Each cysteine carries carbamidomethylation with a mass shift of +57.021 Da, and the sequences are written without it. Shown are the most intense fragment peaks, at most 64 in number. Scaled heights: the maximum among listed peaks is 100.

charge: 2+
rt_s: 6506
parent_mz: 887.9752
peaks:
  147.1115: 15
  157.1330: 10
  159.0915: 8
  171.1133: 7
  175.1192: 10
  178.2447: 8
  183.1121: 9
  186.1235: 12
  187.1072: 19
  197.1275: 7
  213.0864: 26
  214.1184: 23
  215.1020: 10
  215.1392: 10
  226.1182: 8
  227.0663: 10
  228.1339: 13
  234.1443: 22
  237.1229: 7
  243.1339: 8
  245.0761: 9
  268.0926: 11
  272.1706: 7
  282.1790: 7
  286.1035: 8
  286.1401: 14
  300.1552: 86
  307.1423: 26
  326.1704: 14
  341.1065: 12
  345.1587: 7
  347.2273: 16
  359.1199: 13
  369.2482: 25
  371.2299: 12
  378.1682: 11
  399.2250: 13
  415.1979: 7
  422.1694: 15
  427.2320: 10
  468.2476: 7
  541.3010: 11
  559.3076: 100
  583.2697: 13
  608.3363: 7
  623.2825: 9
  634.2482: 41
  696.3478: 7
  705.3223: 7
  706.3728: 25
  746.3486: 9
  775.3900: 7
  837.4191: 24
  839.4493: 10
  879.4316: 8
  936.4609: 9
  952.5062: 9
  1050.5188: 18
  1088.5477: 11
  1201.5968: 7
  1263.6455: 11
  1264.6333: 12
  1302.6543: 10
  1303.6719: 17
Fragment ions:
147.1115,y1
234.1443,y2
347.2273,y3
559.3076,y5
706.3728,y6
837.4191,y7
1050.5188,y9
1263.6455,y11
300.1552,b3
399.2250,b4
839.4493,b8
541.3010,y5-H2O
608.3363,b6-H2O
157.1330,a2
371.2299,a4
286.1401,int. ADV
326.1704,int. PDI
345.1587,int. NVM
427.2320,int. NVNV
ID: LADVLNVNVMFPDISK
ID confidence: 0.99
Lower-ranked matches: n/a
Modifications: none; Calculated mass: 1773.9335 Da; Precursor mass error: +1.3 ppm; Intensity explained: 45%; Protein match: EFHB C-terminal EF-hand domain-containing protein (g.33880, A0A1B6GJ81); Protein positions: 366-381; Neutral mass: 1773.936 Da; Order not fixed by the main ion series: L1-D3, N6-V7, P12-D13

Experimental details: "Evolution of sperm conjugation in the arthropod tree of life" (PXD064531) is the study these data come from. Conditions of this sample: organism: Cuerna striata; material: spermatostyles (pooled from several males); extract: SDS-PAGE gel slice, in-gel tryptic digest; fraction: gel slice 2. The proteins were cleaved with trypsin. Mass spectrometer used: Orbitrap Fusion Lumos.